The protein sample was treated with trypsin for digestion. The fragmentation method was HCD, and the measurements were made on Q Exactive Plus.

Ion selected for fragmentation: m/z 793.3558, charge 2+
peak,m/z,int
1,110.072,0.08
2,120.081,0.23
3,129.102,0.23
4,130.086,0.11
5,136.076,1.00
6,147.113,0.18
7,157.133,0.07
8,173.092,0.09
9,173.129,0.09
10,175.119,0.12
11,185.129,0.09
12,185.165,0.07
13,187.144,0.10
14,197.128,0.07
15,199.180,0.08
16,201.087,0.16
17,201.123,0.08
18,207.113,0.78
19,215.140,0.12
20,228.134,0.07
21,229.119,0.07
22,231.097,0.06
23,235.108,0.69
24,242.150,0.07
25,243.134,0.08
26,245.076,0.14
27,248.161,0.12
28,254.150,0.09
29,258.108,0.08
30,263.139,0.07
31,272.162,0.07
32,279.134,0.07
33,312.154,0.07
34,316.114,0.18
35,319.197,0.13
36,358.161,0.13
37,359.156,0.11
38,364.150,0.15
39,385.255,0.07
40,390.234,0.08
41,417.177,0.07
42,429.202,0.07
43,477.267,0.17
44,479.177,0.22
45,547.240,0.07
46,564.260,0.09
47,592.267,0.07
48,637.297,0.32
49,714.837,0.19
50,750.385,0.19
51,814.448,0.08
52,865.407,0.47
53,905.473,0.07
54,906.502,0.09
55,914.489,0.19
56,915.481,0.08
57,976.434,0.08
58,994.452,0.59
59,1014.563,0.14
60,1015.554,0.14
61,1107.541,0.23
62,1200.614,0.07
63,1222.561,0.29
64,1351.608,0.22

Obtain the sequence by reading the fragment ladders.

With a charge of 2+, the precursor at m/z 793.3558 amounts to 1584.697 Da as a neutral molecule.

Stepping through the y ions from the C-terminus, beginning from water plus a proton (19.018):
y1 147.113: +128.095 = K
y2 248.161: +101.048 = T
y3 319.197: +71.036 = A
y4 390.234: +71.037 = A
y5 477.267: +87.033 = S
y6 637.297: +160.030 = C(+57.02)
y7 750.385: +113.088 = L/I
y8 865.407: +115.022 = D
y9 994.452: +129.045 = E
y10 1107.541: +113.089 = L/I
y11 1222.561: +115.020 = D
y12 1351.608: +129.047 = E
Last y -> MH+ (whole peptide): 234.10 = a mass that would fit A + Y, or F + S, or H + P

b ladder, read from the N-terminal end, beginning with a proton (1.007):
b2 235.108: +234.101 = a mass that would fit A + Y, or F + S, or H + P
b3 364.150: +129.042 = E
b4 479.177: +115.027 = D
b5 592.267: +113.090 = L/I

Putting the steps together: (234.101 Da)EDLEDLC(+57.02)SAATK. This is not a full sequence. I and L are not distinguished.

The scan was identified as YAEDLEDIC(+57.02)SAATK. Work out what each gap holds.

234.101 Da is YA, whose residues add up to 234.100.
Its calculated mass is 1584.698 Da, and the precursor gives 1584.697.

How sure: 0.99
What each peak is: y1-H2O = 129.102; y1-NH3 = 130.086; Y immonium = 136.076; y1 = 147.113; internal AT = 173.092; internal AE = 201.087; internal DL-CO = 201.123; a2 = 207.113; internal LE-CO = 215.140; internal DL = 229.119; b2 = 235.108; internal LE = 243.134; internal ED = 245.076; y2 = 248.161; internal AED = 316.114; y3 = 319.197; internal EDL = 358.161; b3 = 364.150; y4 = 390.234; internal AEDL = 429.202; y5 = 477.267; b4 = 479.177; b5 = 592.267; y6 = 637.297; y7 = 750.385; y8 = 865.407; y9-H2O = 976.434; y9 = 994.452; y10 = 1107.541; y11 = 1222.561; y12 = 1351.608